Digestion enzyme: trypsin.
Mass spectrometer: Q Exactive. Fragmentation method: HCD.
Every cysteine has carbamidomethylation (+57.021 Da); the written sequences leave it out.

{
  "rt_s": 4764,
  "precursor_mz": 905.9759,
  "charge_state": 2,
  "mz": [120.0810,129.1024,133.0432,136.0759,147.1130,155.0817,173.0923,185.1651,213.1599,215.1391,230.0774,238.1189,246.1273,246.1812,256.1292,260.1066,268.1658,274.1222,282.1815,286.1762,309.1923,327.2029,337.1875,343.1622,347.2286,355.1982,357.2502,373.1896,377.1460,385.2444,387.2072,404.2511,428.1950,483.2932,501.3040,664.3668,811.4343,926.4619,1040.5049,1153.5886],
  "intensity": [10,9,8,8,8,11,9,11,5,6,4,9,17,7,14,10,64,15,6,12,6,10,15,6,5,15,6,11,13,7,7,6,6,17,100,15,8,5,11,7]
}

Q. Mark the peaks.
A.
  501.3040 y5
  268.1658 b3-H2O
  483.2932 y5-H2O
  246.1273 int CL-CO
  664.3668 y6
  355.1982 int PGTV
  274.1222 int CL
  256.1292 int PGT
  377.1460 int NDF
  286.1762 b3
  373.1896 int LVC
  155.0817 b2-H2O
  1040.5049 y9
  185.1651 int LV-CO
  120.0810 immonium F
  260.1066 int VC
  238.1189 int PGT-H2O
  173.0923 b2
  129.1024 y1-H2O
  147.1130 y1
  811.4343 y7
  136.0759 immonium Y
  133.0432 immonium C(cam)
  387.2072 int CLI
  246.1812 y2
  1153.5886 y10
  385.2444 b4
  215.1391 int TL
  357.2502 a4
  404.2511 y4
  343.1622 int IND
  347.2286 y3
  926.4619 y8
  213.1599 int LV
  230.0774 int ND

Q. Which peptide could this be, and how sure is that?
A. ATLVCLINDFYPGTVK
Match probability: 99%

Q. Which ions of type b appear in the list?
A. b2, b3 and b4.